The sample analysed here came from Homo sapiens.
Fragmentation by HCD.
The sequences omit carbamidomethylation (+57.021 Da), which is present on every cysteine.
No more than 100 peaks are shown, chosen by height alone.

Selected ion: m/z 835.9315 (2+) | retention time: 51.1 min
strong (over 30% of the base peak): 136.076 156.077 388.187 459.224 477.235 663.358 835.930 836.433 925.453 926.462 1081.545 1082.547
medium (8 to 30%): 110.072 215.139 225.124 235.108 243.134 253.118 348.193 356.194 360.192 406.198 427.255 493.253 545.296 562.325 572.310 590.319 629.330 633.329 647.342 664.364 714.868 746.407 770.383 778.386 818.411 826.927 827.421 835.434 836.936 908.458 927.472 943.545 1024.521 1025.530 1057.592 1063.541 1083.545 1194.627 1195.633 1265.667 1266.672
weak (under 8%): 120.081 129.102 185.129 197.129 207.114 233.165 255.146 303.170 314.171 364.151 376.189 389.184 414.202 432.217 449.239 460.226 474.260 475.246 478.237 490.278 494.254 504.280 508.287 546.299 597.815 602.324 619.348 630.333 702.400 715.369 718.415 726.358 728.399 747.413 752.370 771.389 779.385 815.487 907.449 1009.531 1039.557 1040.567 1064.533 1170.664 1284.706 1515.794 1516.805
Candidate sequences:
* ELYALGVFDGLHTVH (99%)
Mods: none
Formula: C78H115N19O22
Calculated mass: 1669.8464 Da
Backbone bonds with an ion: 12 of 14
Protein: Biotinidase (BTD, P43251)
Location: 436-450
Protein's organism: Homo sapiens
Order not shown by the fragments: E1-L2, G10-L11
Interpreted peaks: 1081.545 y10, 925.453 y8, 1082.547 y10 M+1, 926.462 y8 M+1, 459.224 b4-18, 388.187 b3-18, 136.076 Y immonium, 477.235 b4, 835.930 parent^2, 663.358 y6, 836.433 parent^2 M+1, 156.077 y1, 243.134 b2, 1194.627 y11, 493.253 y4, 406.198 b3, 215.139 a2, 1024.521 y9, 778.386 y7, 590.319 b5, 629.330 b6-18, 827.421 parent-17^2, 1195.633 y11 M+1, 746.407 b7, 647.342 b6, 714.868 y13^2, 562.325 a5, 348.193 internal LYA, 110.072 H immonium, 826.927 parent-18^2, 1265.667 y12, 927.472 y8 M+2, 572.310 b5-18, 235.108 internal YA, 664.364 y6 M+1, 1266.672 y12 M+1, 356.194 y3, 1025.530 y9 M+1, 1063.541 y10-18, 836.936 parent^2 M+2, 1083.545 y10 M+2, 225.124 b2-18, 460.226 b4-18 M+1, 779.385 y7 M+1, 478.237 b4 M+1, 715.369 y13^2 M+1, 597.815 y11^2, 449.239 a4, 120.081 F immonium, 207.114 internal YA-28, 630.333 b6-18 M+1, 494.254 y4 M+1, 747.413 b7 M+1, 907.449 y8-18, 718.415 a7, 255.146 y2, 185.129 internal AL, 1515.794 b14, 475.246 y4-18, 619.348 a6, 728.399 b7-18, 1516.805 b14 M+1